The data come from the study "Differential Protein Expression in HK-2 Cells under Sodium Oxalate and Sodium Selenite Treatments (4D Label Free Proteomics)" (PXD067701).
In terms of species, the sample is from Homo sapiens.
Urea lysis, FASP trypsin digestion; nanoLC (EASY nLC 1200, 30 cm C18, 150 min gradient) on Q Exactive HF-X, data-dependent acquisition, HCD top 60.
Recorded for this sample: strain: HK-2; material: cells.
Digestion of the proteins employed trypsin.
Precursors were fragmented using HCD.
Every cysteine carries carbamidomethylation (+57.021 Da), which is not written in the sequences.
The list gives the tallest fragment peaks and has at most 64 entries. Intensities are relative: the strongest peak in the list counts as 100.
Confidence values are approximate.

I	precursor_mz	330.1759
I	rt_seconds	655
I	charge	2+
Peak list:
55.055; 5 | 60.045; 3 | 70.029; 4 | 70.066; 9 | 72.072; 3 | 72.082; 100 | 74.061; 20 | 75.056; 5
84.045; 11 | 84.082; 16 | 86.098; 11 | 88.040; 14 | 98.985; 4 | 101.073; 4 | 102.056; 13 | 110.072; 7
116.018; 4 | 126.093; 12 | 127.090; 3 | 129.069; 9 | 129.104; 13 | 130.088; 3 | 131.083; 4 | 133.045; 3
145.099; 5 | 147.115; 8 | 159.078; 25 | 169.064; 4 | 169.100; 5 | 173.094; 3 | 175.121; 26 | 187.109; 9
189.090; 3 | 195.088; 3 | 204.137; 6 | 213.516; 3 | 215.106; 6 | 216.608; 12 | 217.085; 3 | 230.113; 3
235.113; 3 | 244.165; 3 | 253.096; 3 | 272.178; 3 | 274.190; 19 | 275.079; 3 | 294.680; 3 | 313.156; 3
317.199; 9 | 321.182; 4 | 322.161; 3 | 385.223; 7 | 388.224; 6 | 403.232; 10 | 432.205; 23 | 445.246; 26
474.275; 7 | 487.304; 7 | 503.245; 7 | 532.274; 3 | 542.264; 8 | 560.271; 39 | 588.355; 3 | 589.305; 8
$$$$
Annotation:
* 147.115 = y1 +K
* 204.137 = y2 +G
* 388.224 = y4 +PS
* 445.246 = y5 +G
* 560.271 = y6 +D
* 215.106 = b2 +VD
* 129.104 = y1-H2O
* 130.088 = y1-NH3
* 542.264 = y6-H2O
* 187.109 = a2
* 60.045 = S immonium
* 70.066 = P immonium
* 72.082 = V immonium
* 84.082 = K-NH3 immonium
* 88.040 = D immonium
Assignment: VDGPSGK
Estimated probability: 98%
Mods: none
Theoretical neutral mass: 658.3286 Da
Share of listed intensity explained: 43%
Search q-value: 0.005
Protein: Glyceraldehyde-3-phosphate dehydrogenase (GAPDH, P04406)
Position in protein: 188-194
Protein's organism: Homo sapiens
Precursor neutral mass: 658.337 Da
Specificity: one end was not made by the enzyme
Order not fixed by the main ion series: P4-S5